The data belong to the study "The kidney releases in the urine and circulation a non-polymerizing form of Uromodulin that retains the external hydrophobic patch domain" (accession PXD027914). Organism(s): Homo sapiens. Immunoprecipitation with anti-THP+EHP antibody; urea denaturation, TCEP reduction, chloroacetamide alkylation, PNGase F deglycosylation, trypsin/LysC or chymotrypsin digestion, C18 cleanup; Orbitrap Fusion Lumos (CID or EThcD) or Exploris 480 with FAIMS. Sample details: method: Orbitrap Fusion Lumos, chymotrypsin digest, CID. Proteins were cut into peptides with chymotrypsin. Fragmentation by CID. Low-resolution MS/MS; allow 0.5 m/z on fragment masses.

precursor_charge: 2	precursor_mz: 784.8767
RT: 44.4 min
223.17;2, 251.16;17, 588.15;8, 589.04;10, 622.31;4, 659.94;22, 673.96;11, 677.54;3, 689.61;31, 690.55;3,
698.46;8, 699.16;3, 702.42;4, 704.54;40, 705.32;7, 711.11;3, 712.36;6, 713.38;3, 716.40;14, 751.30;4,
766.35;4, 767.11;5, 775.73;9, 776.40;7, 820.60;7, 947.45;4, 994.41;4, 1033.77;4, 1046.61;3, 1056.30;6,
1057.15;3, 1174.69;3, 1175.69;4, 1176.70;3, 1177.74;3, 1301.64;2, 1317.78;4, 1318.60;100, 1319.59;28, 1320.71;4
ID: HLPNLNEEQRN[+0.9840]GF (good)
PTMs: deamidation on N11 | Calculated mass: 1567.7379 Da | Error: +0.6 ppm | Matched intensity: 62% | Source protein: Immunoglobulin G-binding protein A (spa, P38507) | Organism: Staphylococcus aureus | Measured neutral mass: 1567.739 Da | Residues whose order the peaks leave open: P3-L5, Q9-N11, G12-F13
Explained peaks: b2 at 251.16 | y5 at 622.31 | y11++ at 659.94 | b11++ at 673.96 | b6 at 689.61 | b6 iso1 at 690.55 | y12++ at 716.40 | y6 at 751.30 | precursor-H2O++ at 775.73 | b8 at 947.45 | y8 at 994.41 | y11-NH3 at 1301.64 | y11 at 1318.60 | y11 iso1 at 1319.59